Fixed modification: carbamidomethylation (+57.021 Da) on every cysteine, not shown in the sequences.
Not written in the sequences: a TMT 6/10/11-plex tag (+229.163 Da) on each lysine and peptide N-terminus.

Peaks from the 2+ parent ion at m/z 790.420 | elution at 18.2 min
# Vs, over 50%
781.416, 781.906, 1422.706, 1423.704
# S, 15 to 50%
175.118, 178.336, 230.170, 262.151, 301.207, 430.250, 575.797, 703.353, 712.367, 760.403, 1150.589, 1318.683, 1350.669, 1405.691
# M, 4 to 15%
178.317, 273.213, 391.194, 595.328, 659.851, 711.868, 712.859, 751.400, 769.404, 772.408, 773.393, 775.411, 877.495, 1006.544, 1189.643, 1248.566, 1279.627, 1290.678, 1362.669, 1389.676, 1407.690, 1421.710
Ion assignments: 175.12 -> y1+ +R, 262.15 -> y2+ +S, 391.19 -> y3+ +E, 877.50 -> y5+ +KE, 1006.54 -> y6+ +E, 1150.59 -> y8+ +GS, 575.80 -> y8++, 1279.63 -> y9+ +E, 301.21 -> b1+ +A, 430.25 -> b2+ +E, 703.35 -> b5+ +GSE, 1189.64 -> b7+ +KE, 595.33 -> b7++, 1318.68 -> b8+ +E, 659.85 -> b8++, 273.21 -> a1+, 781.42 -> prec-H2O++, 781.91 -> prec-NH3++, 230.17 -> cleaved tag
Sequences that fit:
1. AEGSEKEESR | firm, 99%
Calculated monoisotopic mass: 1578.8255 Da
Bond coverage: 7 of 9
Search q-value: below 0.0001
From protein: Leucine-rich repeat-containing protein 47 (LRRC47, Q8N1G4)
Taxon: Homo sapiens
Stretches of unproven order: G3-S4, K6-E7

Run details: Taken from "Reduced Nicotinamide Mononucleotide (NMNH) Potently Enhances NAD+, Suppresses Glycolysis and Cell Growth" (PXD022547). The sample under study is from Homo sapiens. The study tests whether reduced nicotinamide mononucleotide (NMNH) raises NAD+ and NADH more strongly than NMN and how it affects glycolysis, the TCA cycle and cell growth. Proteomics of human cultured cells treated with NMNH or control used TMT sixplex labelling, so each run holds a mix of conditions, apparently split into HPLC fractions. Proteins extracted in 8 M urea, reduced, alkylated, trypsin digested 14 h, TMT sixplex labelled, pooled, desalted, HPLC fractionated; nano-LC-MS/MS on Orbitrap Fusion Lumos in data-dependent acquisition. The protease here was trypsin. Recorded with HCD fragmentation (instrument: Orbitrap Fusion Lumos).